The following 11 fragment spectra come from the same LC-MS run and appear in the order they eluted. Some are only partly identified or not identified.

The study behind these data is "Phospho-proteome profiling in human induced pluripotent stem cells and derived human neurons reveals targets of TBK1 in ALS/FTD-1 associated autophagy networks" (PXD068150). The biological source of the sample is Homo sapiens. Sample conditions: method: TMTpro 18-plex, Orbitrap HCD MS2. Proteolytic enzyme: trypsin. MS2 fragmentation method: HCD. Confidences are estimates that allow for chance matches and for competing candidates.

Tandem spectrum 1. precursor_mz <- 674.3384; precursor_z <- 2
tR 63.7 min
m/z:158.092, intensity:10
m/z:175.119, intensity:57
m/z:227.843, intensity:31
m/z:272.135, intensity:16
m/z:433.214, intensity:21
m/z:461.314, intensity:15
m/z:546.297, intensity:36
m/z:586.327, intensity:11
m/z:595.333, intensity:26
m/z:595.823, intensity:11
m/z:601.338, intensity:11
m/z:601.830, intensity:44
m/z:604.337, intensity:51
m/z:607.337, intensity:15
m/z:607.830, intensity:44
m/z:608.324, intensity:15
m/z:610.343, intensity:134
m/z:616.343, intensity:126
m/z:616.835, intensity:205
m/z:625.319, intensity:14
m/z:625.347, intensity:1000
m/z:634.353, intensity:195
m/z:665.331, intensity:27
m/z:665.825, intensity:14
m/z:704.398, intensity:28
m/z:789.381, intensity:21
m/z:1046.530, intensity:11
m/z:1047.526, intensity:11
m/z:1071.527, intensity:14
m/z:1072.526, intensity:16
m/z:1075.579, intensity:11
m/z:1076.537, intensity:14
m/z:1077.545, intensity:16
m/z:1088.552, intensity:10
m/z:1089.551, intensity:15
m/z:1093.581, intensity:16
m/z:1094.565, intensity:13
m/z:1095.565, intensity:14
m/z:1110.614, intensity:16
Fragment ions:
mz,ion
175.119,y1 +R
433.214,y4 +GSN
546.297,y5 +L
461.314,b1 +(tmtpro)-R
158.092,y1-NH3
272.135,y2-NH3
789.381,y8-H3PO4
704.398,b4-H3PO4
1075.579,b8-H3PO4
625.347,parent-H3PO4(2+)
665.331,parent-H2O(2+)
665.825,parent-NH3(2+)
Call: (tmtpro)-RS(ph)SSLGSNR
Confidence in the match: uncertain
Alternatives: (tmtpro)-RSSS(ph)LGSNR, outside chance; (tmtpro)-RSS(ph)SLGSNR, outside chance

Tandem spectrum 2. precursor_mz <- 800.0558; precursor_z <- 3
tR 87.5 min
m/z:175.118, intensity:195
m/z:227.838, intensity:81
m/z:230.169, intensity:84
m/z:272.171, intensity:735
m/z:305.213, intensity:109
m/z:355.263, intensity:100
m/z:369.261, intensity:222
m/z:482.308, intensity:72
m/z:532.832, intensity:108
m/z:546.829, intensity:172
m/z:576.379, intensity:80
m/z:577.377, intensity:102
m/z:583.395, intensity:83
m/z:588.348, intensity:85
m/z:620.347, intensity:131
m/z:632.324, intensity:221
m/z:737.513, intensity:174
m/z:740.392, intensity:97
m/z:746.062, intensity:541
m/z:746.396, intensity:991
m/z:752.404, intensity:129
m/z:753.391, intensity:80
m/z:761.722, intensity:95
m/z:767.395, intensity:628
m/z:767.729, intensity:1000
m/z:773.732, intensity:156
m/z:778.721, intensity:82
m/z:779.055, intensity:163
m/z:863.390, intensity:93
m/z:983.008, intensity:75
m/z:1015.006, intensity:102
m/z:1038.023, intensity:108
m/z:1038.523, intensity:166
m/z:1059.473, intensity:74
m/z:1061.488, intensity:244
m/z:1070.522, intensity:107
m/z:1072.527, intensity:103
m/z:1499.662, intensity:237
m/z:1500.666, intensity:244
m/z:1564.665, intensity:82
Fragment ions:
mz,ion
175.118,y1 +R
272.171,y2 +P
737.513,b1 +(tmtpro)-K(tmtpro)
369.261,b1(2+)
482.308,b3(2+) +PE
546.829,b4(2+) +E
620.347,b5(2+) +M(ox)
632.324,y6-H3PO4
863.390,y8-H3PO4
1061.488,y10-H3PO4
746.396,b8-NH3(2+)
1015.006,b13-H3PO4(2+)
767.395,parent-H3PO4(3+)
778.721,parent-CH4SO(3+)
305.213,tag ion
767.729,parent-H3PO4(3+) iso1
779.055,parent-CH4SO(3+) iso1
Call: (tmtpro)-K(tmtpro)PEEM(ox)PTAC(cam)PGHS(ph)PR
Confidence in the match: secure
Matched intensity: 64%
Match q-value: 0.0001

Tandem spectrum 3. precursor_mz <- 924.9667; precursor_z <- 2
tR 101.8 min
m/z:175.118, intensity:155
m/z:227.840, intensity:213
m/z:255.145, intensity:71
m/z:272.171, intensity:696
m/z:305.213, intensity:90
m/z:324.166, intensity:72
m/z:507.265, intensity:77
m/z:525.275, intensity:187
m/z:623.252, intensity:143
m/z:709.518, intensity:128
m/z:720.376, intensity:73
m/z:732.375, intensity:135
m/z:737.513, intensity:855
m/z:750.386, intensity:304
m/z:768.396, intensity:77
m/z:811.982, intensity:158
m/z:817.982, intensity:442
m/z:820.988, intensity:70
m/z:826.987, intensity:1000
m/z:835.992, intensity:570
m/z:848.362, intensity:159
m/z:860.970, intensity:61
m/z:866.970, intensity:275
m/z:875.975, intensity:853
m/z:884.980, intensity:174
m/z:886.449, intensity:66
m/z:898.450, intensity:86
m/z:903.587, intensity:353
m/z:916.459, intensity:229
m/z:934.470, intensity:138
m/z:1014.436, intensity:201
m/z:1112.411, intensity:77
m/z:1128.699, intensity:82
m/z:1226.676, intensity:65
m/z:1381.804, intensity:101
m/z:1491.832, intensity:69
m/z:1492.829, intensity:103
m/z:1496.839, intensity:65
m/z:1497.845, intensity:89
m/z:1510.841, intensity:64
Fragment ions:
mz,ion
175.118,y1 +R
272.171,y2 +P
623.252,y5 +PSS(ph)
848.362,y7 +PQ
1112.411,y9 +PS(ph)
737.513,b1 +(tmtpro)-K(tmtpro)
1226.676,b5
255.145,y2-NH3
525.275,y5-H3PO4
750.386,y7-H3PO4
1014.436,y9-H3PO4
903.587,b3-H3PO4
1128.699,b5-H3PO4
709.518,a1
875.975,parent-H3PO4(2+)
305.213,tag ion
Call: (tmtpro)-K(tmtpro)PS(ph)PQPSS(ph)PR
Confidence in the match: probable
Matched intensity: 50%
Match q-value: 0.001

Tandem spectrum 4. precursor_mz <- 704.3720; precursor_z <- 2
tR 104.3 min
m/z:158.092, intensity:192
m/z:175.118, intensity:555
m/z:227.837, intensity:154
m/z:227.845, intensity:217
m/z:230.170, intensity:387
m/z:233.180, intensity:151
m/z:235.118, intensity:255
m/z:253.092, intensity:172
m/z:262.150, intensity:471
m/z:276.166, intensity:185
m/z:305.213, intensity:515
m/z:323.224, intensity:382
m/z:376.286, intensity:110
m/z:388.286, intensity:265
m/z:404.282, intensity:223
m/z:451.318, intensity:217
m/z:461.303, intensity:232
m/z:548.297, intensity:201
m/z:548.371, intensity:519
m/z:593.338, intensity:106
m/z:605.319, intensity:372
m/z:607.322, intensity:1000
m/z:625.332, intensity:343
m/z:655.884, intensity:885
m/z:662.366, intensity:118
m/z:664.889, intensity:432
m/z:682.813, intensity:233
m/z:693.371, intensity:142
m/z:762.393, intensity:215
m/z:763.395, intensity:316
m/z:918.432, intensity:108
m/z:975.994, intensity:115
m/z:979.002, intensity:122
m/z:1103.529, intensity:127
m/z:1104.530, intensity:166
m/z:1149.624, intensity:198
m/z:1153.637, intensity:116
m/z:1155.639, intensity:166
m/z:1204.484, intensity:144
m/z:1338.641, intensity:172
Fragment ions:
mz,ion
451.318,y1 +K(tmtpro)
548.371,y2 +P
404.282,b1 +(tmtpro)-V
693.371,b4 +SSD
762.393,b5-H3PO4
376.286,a1
305.213,tag ion
Call: (tmtpro)-VSSDS(ph)PK(tmtpro)
Confidence in the match: probable
Matched intensity: 18%
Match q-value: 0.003

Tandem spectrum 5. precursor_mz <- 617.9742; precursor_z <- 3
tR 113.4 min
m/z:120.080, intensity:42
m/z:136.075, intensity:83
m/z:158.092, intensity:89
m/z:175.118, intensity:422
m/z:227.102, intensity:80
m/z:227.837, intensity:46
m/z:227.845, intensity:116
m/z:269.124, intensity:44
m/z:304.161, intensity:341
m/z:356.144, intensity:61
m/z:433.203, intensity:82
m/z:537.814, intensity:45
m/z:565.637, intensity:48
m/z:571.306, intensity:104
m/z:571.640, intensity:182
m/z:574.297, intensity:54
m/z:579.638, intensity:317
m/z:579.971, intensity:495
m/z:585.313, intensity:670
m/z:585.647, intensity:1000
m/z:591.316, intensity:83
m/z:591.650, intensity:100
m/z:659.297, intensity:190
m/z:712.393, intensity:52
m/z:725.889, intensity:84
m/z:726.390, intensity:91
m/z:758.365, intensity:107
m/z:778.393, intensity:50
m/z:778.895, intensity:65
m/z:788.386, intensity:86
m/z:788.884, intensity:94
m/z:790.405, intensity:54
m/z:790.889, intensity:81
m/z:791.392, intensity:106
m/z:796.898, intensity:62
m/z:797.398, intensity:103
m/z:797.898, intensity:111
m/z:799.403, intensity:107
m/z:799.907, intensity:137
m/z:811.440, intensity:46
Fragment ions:
mz,ion
175.118,y1 +R
304.161,y2 +E
433.203,y3 +E
659.297,y5 +PE
758.365,y6 +V
158.092,y1-NH3
725.889,b9-H3PO4(2+)
790.405,b10-H3PO4(2+)
585.313,parent-H3PO4(3+)
356.144,internal PEE
120.080,imm. F
136.075,imm. Y
585.647,parent-H3PO4(3+) iso1
726.390,b9-H3PO4(2+) iso1
Call: (tmtpro)-RYS(ph)FRVPEEER
Confidence in the match: secure
Matched intensity: 54%

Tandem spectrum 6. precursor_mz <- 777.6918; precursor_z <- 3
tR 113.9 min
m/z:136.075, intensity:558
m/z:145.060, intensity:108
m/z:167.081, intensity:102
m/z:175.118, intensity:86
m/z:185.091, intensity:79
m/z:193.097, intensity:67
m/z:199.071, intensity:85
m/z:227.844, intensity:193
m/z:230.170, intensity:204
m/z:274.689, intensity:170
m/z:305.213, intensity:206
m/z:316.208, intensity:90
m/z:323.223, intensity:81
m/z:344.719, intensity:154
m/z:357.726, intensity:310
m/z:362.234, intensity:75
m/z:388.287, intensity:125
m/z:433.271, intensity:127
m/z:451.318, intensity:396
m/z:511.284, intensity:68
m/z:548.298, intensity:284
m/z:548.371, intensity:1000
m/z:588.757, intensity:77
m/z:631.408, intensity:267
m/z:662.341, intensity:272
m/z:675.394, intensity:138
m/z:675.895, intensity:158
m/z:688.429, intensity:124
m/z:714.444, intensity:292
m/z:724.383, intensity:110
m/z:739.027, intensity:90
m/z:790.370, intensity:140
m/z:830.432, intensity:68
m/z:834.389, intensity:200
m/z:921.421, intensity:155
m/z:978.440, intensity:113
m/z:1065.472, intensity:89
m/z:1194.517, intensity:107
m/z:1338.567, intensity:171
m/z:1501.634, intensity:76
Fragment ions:
mz,ion
451.318,y1 +K(tmtpro)
548.371,y2 +P
274.689,y2(2+)
830.432,y4 +TT(ph)
362.234,b1 +(tmtpro)-G
433.271,b2 +A
548.298,b3 +D
662.341,b4 +N
834.389,b6 +DG
921.421,b7 +S
978.440,b8 +G
1065.472,b9 +S
1194.517,b10 +E
1338.567,b12 +SG
1501.634,b13 +Y
631.408,y3-H3PO4
316.208,y3-H3PO4(2+)
145.060,internal GS
136.075,imm. Y
305.213,tag ion
Call: (tmtpro)-GADNDGSGSESGYTT(ph)PK(tmtpro)
Confidence in the match: secure
Matched intensity: 63%

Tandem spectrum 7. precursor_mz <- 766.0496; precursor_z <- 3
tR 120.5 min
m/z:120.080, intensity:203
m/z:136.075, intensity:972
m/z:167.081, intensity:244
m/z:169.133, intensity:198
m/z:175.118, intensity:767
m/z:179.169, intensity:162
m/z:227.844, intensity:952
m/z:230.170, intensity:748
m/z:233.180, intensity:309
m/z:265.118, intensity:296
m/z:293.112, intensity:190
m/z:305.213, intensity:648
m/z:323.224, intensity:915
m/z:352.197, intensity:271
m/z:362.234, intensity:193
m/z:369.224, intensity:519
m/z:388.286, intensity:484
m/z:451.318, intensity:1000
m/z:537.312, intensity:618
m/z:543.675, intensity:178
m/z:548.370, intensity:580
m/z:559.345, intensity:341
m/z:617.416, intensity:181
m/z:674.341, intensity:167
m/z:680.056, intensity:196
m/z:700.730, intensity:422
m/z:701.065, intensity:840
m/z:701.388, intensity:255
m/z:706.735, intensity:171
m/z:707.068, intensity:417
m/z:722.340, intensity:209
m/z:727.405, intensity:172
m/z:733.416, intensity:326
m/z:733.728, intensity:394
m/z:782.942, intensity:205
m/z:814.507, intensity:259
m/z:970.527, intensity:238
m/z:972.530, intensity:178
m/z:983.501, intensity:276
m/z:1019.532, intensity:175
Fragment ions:
mz,ion
175.118,y1 +R
369.224,y3 +PP
537.312,y5 +PA
362.234,b1 +(tmtpro)-G
559.345,b5(2+)
352.197,y3-NH3
305.213,tag ion
Call: (tmtpro)-GPK(tmtpro)PEPPGS(ph)GS(ph)PAPPR
Confidence in the match: probable
Matched intensity: 21%
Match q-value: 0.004

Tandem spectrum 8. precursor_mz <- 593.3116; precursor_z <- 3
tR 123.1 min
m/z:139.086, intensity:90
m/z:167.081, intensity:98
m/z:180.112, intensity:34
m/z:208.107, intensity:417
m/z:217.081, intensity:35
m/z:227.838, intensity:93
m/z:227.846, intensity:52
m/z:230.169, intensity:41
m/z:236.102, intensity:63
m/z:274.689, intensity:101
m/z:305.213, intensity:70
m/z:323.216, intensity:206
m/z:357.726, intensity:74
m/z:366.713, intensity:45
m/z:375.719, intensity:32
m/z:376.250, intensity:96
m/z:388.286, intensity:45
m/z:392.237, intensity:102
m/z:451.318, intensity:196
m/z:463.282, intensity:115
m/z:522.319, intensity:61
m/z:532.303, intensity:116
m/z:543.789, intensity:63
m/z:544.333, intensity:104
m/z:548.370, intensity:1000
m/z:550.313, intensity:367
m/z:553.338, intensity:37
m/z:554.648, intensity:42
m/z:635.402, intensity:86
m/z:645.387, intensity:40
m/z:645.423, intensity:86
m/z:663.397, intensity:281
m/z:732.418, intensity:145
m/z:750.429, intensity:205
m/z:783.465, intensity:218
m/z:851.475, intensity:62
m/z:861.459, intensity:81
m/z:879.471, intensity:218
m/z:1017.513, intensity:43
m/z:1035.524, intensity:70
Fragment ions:
mz,ion
451.318,y1 +K(tmtpro)
548.370,y2 +P
274.689,y2(2+)
645.423,y3 +P
323.216,y3(2+)
376.250,b1 +(tmtpro)-A
463.282,b2 +S
550.313,b3 +S
663.397,b4 +L
750.429,b5 +S
879.471,b6 +E
357.726,y4-H3PO4(2+)
532.303,b3-H2O
645.387,b4-H2O
732.418,b5-H2O
861.459,b6-H2O
1035.524,b8-H3PO4
522.319,a3
635.402,a4
851.475,a6
217.081,internal SE
305.213,tag ion
Call: (tmtpro)-ASSLSESS(ph)PPK(tmtpro)
Confidence in the match: probable
Matched intensity: 70%
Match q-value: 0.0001

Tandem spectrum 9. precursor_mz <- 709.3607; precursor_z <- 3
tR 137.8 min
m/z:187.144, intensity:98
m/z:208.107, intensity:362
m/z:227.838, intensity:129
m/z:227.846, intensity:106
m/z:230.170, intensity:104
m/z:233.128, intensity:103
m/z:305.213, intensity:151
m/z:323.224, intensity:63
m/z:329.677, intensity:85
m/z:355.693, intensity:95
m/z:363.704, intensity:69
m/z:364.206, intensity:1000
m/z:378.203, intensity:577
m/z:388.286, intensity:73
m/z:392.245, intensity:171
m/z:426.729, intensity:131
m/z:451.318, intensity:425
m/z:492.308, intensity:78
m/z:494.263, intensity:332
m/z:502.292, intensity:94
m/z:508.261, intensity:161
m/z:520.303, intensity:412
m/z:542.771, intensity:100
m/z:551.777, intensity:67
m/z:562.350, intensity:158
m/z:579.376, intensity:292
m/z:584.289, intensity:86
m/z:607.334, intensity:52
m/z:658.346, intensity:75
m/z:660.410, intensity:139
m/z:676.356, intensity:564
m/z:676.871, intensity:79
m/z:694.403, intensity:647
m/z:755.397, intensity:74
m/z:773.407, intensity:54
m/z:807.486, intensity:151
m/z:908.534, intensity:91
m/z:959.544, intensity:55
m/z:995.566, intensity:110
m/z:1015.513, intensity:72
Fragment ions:
mz,ion
451.318,y1 +K(tmtpro)
579.376,y2 +Q
694.403,y3 +D
807.486,y4 +I
908.534,y5 +T
995.566,y6 +S
676.871,y9(2+) +PPY
392.245,b1 +(tmtpro)-S
520.303,b2 +Q
607.334,b3 +S
562.350,y2-NH3
502.292,b2-H2O
676.356,b4-H3PO4
773.407,b5-H3PO4
492.308,a2
305.213,tag ion
Call: (tmtpro)-SQSS(ph)PPYSTIDQK(tmtpro)
Confidence in the match: secure
Matched intensity: 46%
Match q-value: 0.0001

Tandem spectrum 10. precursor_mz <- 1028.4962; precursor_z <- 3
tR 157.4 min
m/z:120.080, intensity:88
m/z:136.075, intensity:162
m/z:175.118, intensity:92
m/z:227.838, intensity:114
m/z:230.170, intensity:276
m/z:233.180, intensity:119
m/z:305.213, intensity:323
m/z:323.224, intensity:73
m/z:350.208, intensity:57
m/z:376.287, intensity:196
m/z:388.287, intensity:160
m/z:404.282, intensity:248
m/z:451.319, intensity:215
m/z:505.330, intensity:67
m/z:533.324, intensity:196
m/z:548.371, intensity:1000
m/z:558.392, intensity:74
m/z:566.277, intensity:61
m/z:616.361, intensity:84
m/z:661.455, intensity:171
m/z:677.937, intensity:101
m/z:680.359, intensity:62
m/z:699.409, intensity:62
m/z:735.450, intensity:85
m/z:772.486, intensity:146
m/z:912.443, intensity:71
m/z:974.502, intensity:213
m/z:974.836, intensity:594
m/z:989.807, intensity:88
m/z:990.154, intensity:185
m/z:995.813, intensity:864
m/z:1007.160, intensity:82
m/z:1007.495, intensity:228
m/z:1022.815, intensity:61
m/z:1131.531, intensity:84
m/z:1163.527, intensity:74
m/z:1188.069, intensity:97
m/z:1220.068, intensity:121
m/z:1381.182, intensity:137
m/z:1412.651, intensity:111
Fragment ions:
mz,ion
451.319,y1 +K(tmtpro)
548.371,y2 +P
661.455,y3 +L
677.937,y6(2+) +FNK(tmtpro)
735.450,y7(2+) +D
404.282,b1 +(tmtpro)-V
533.324,b2 +E
680.359,b3 +M(ox)
616.361,b3-CH4SO
912.443,b5-H3PO4
376.287,a1
505.330,a2
1007.160,parent-CH4SO(3+)
1022.815,parent-NH3(3+)
120.080,imm. F
136.075,imm. Y
305.213,tag ion
1007.495,parent-CH4SO(3+) iso1
Call: (tmtpro)-VEM(ox)YS(ph)GSDDDDDFNK(tmtpro)LPK(tmtpro)
Confidence in the match: favoured
Alternatives: (tmtpro)-VEM(ox)YSGS(ph)DDDDDFNK(tmtpro)LPK(tmtpro), outside chance

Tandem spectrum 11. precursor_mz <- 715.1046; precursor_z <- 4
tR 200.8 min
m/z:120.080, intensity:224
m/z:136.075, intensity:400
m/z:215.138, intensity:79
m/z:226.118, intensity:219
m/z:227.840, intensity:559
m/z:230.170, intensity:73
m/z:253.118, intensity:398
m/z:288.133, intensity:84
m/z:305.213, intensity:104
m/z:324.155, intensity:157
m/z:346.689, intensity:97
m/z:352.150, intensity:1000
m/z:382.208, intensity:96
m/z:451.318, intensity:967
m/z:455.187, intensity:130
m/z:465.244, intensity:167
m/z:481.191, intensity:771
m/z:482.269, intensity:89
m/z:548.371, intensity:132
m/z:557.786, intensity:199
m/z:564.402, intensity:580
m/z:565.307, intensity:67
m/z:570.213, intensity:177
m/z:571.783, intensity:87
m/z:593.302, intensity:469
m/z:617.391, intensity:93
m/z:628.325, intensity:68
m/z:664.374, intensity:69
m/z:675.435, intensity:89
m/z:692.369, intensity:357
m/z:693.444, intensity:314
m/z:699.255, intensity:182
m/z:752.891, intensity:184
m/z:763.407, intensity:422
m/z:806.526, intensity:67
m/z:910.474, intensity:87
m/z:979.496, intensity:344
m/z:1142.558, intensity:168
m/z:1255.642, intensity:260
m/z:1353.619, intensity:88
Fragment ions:
mz,ion
451.318,y1 +K(tmtpro)
564.402,y2 +L
693.444,y3 +E
806.526,y4 +L
752.891,y10(2+)
465.244,b1 +(tmtpro)-C(cam)
593.302,b2 +Q
692.369,b3 +V
763.407,b4 +A
910.474,b5 +F
1353.619,b8 +S(ph)YL
675.435,y3-H2O
979.496,b6-H3PO4
1142.558,b7-H3PO4
1255.642,b8-H3PO4
565.307,a2
664.374,a3
226.118,internal PQ
455.187,internal PQND
570.213,internal PQNDD
699.255,internal PQNDDE
120.080,imm. F
136.075,imm. Y
305.213,tag ion
Call: (tmtpro)-C(cam)QVAFS(ph)YLPQNDDELELK(tmtpro)
Confidence in the match: secure
Matched intensity: 61%
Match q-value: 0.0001